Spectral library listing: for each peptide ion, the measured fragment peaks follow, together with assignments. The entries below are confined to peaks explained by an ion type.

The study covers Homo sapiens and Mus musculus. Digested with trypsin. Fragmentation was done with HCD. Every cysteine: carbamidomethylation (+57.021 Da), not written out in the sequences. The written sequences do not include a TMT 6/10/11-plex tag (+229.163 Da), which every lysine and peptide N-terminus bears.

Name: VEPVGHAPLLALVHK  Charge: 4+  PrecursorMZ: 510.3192
110.071 78 H immonium
167.092 14 GH-CO internal
183.148 23 PL-CO internal
195.087 11 GH internal
209.103 7 HA internal
211.143 26 PL internal
230.169 44 intact tag
257.170 51 y2²⁺
282.181 8 APL internal
298.213 6 LLA internal
301.243 9 a1
306.705 10 y3²⁺
324.228 21 PLL internal
329.238 16 b1
376.275 88 y1
395.265 24 APLL internal
424.745 30 b6²⁺
455.311 7 y6²⁺
458.280 51 b2
460.265 30 b7²⁺
460.765 30 b7²⁺ 13C
508.348 11 PLLAL internal
513.334 100 y2
555.333 13 b3
560.375 10 y8²⁺
565.332 22 b9²⁺
612.404 39 y3
621.870 7 b10²⁺
626.408 11 a4
654.402 23 b4
657.398 8 b11²⁺
711.423 78 b5
725.487 12 y4
796.525 11 y5
848.490 10 b6
919.526 12 b7
920.522 13 b7 13C
Certainty: almost certain, 99%

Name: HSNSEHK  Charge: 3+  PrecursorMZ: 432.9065
110.071 50 H immonium
184.118 11 b1²⁺
202.082 5 SN internal
230.170 73 intact tag
249.097 5 EH-H2O internal
257.171 54 y2²⁺
267.109 3 EH internal
275.650 15 b3-H2O²⁺
284.655 18 b3²⁺
312.687 8 y3-H2O²⁺
319.166 17 b4-H2O²⁺
328.171 13 b4²⁺
339.235 10 a1
367.229 34 b1
376.275 100 y1
426.266 3 a2
427.235 4 precursor-NH3³⁺
436.250 4 b2-H2O
454.261 16 b2
461.226 5 b6²⁺
513.334 50 y2
540.307 5 a3
550.289 4 b3-H2O
568.303 16 b3
624.364 6 y3-H2O
627.340 10 a4
637.324 9 b4-H2O
642.379 5 y3
655.334 12 b4
729.408 4 y4
756.380 17 a5
784.375 17 b5
930.476 6 y6
Certainty: almost certain, 99%

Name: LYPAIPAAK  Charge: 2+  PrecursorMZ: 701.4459
169.097 7 PA internal
230.170 78 intact tag
282.180 4 PAI internal
315.259 27 a1
332.159 7 YPA internal
343.254 62 b1
376.276 24 y1
447.312 12 y2
478.324 14 a2
506.317 47 b2
518.353 6 y3
603.373 3 b3
615.403 100 y4
646.413 8 a4
674.409 24 b4
728.485 6 y5
759.496 8 a5
787.489 19 b5
799.521 4 y6
896.575 34 y7
1059.634 7 y8
Certainty: almost certain, 99%